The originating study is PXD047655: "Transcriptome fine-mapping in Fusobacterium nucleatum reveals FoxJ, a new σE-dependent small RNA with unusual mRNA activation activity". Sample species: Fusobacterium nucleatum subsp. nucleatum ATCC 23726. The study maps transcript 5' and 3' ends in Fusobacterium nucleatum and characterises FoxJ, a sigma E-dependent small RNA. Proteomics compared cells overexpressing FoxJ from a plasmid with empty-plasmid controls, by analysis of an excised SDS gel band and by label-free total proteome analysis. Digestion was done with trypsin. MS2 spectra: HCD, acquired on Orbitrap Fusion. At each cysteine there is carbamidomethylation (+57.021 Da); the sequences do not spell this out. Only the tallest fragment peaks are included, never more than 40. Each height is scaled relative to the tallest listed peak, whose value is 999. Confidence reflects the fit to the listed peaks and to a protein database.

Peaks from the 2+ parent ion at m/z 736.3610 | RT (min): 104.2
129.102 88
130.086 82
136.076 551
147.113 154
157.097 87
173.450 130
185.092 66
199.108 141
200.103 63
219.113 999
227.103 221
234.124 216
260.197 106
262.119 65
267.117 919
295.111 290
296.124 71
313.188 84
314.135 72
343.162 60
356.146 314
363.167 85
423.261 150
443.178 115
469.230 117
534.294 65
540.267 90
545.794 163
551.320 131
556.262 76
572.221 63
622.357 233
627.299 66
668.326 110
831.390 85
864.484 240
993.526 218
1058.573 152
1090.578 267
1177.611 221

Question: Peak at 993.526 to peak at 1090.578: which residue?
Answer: Subtraction gives 97.052, which matches the residue mass of proline (P) (97.053).

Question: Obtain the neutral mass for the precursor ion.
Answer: Applying (m/z − 1.00728) × 2 yields 1470.707 Da.

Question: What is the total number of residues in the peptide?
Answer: Number of residues: 12.

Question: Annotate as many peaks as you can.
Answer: 147.113 = y1 +K | 260.197 = y2 +I | 423.261 = y3 +Y | 551.320 = y4 +Q | 622.357 = y5 +A | 864.484 = y7 +EL | 993.526 = y8 +E | 1090.578 = y9 +P | 545.794 = y9^2 | 1177.611 = y10 +S | 295.111 = b2 +YM | 129.102 = y1-H2O | 130.086 = y1-NH3 | 534.294 = y4-NH3 | 267.117 = a2 | 157.097 = internal SP-CO | 185.092 = internal SP | 199.108 = internal PE-CO | 200.103 = internal AQ | 227.103 = internal PE | 296.124 = internal SPE-H2O | 313.188 = internal LAQ | 314.135 = internal SPE | 356.146 = internal PEE | 363.167 = internal AQY | 443.178 = internal SPEE | 469.230 = internal PEEL | 540.267 = internal PEELA | 668.326 = internal PEELAQ | 136.076 = imm(Y)

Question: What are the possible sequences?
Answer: YMSPEELAQYIK (99%)